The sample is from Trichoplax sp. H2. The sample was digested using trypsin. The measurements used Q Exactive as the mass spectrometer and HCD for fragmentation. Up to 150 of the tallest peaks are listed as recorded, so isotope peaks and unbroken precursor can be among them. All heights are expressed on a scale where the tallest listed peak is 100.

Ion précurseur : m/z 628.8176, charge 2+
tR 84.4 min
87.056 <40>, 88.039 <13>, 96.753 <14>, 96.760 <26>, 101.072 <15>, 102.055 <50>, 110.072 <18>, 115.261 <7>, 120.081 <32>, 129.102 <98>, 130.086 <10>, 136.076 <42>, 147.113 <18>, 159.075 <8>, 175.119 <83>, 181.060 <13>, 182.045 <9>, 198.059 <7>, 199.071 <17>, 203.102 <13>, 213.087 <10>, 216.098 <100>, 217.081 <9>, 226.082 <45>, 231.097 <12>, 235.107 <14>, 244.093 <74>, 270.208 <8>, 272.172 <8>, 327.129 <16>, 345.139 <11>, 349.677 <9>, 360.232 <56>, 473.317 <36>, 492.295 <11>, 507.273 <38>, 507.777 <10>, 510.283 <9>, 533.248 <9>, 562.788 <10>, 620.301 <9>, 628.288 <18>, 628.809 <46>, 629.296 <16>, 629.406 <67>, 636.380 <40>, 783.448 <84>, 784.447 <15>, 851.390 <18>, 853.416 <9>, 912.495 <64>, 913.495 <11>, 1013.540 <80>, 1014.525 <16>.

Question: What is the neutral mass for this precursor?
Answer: 1255.621 Da, where the mass equals 2 times (m/z − 1.00728).

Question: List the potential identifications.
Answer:
#1 NETEFYLGKR, probability 99%

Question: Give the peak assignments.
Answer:
a2 216.098
y6 783.448
y1 175.119
y8 1013.540
b2 244.093
y7 912.495
y3 360.232
immonium E 102.055
b2-H2O 226.082
immonium Y 136.076
a1 87.056
y5 636.380
y8^2+ 507.273
y4 473.317
immonium F 120.081
b3-H2O 327.129
y6 iso1 784.447
int(ET-CO) 203.102
int(ET) 231.097
b3 345.139
y7 iso1 913.495
y8^2+ iso1 507.777
y9-H2O^2+ 562.788
int(ET-H2O) 213.087
prec-NH3^2+ 620.301
b9-NH3^2+ 533.248

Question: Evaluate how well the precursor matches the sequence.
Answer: From the calculated m/z, 628.8171, an error of +0.8 ppm follows.